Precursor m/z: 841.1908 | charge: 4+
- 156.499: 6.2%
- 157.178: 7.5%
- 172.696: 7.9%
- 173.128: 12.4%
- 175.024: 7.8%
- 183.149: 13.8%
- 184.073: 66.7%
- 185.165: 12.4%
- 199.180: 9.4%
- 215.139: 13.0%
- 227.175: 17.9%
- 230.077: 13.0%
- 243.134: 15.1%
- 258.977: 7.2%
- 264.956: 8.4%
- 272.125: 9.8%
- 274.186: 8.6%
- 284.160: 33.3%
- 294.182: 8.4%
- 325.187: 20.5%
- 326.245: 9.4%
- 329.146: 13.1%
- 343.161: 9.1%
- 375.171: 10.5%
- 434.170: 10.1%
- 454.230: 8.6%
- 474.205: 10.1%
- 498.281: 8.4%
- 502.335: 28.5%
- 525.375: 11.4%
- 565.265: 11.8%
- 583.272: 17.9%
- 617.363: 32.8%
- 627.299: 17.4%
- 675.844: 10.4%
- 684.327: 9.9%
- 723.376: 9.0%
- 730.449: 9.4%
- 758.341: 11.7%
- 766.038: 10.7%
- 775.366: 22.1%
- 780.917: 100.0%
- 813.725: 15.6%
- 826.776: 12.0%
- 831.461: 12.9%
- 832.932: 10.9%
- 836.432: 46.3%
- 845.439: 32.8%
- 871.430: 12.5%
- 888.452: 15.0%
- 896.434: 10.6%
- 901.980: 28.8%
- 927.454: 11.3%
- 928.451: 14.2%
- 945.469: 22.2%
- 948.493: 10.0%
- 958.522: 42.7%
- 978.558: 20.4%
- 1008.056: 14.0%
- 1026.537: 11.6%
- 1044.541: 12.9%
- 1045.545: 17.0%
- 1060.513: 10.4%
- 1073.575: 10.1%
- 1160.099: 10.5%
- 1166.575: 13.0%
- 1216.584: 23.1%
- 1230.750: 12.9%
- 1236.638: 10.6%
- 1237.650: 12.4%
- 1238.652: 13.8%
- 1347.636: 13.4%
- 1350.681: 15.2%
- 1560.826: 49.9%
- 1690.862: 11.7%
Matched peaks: y4 (502.335) | y5 (617.363) | y6 (730.449) | y8 (978.558) | y10 (1236.638) | y11 (1350.681) | y11++ (675.844) | y13 (1560.826) | y13++ (780.917) | y14++ (845.439) | y15++ (901.980) | y16++ (958.522) | y17++ (1008.056) | y18++ (1073.575) | y22++ (1237.650) | b7 (775.366) | b8 (888.452) | b9 (945.469) | b10 (1044.541) | b12 (1216.584) | b13 (1347.636) | y12-H2O++ (723.376) | y14-H2O++ (836.432) | b3-H2O (284.160) | b6-NH3 (627.299) | b7-NH3 (758.341) | b8-NH3 (871.430) | b9-H2O (927.454) | b9-NH3 (928.451) | b10-H2O (1026.537) | int(LL-CO) (199.180) | int(LE-CO) (215.139) | int(LL) (227.175) | int(DN) (230.077) | int(LE) (243.134) | int(VGD) (272.125) | int(PLN) (325.187) | int(VLL) (326.245) | int(GVGD) (329.146) | int(LDN) (343.161) | int(EPLN) (454.230) | int(LDNM) (474.205) | int(PLNEE) (583.272)
Ranked matches:
* TSLLDNMIGVGDMVLLEPLNEETFIN[+0.9840]NLKK - 95%
PTMs: deamidation on N26
Molecular formula: C148H245N35O49S2
Backbone bonds with an ion: 16 of 29
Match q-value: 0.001
Precursor neutral mass: 3360.734 Da

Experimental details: The analysed material came from Homo sapiens. The sample: material: gel band of OGT protein; extract: SDS-PAGE in-gel trypsin digest. Proteins were digested with trypsin. Acquisition details: instrument Orbitrap Fusion Lumos, fragmentation HCD.